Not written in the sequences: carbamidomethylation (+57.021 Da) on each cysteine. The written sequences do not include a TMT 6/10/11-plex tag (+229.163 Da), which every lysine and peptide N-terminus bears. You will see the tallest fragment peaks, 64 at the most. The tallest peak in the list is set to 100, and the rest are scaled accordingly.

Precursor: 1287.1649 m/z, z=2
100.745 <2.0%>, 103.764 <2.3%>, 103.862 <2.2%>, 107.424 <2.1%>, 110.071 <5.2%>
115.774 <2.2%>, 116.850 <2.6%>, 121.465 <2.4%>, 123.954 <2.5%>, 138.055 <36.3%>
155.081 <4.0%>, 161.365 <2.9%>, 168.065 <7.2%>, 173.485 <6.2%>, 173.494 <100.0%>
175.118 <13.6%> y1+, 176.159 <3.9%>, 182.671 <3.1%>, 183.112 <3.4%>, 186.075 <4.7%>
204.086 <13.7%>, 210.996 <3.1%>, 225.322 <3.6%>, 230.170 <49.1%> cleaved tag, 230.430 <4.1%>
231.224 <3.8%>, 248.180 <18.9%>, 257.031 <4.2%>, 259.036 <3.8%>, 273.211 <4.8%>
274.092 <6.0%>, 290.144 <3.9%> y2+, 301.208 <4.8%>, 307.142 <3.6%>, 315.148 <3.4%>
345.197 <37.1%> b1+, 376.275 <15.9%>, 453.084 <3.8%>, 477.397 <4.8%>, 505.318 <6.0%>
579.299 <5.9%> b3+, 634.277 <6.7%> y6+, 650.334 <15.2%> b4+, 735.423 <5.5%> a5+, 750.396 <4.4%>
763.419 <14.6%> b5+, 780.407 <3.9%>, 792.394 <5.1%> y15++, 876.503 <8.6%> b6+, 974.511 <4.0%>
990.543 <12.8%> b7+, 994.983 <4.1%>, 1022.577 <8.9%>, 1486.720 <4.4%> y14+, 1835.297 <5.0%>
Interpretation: N(+0.98)FSAIINPPQACILAVGASEDR
Confidence in the match: highly likely
Monoisotopic mass: 2572.3158 Da | Precursor mass error: -0.2 ppm | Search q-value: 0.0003 | Measured neutral mass: 2572.315 Da | Order not shown by the fragments: F2-S3, P9-V16, G17-E20

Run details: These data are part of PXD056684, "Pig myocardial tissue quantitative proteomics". Taxonomy: Sus scrofa domesticus. Recorded for this sample: strain: Large White; material: myocardial tissue. Proteins were cut into peptides with trypsin. The instrument was Orbitrap Fusion, and the fragmentation method was HCD.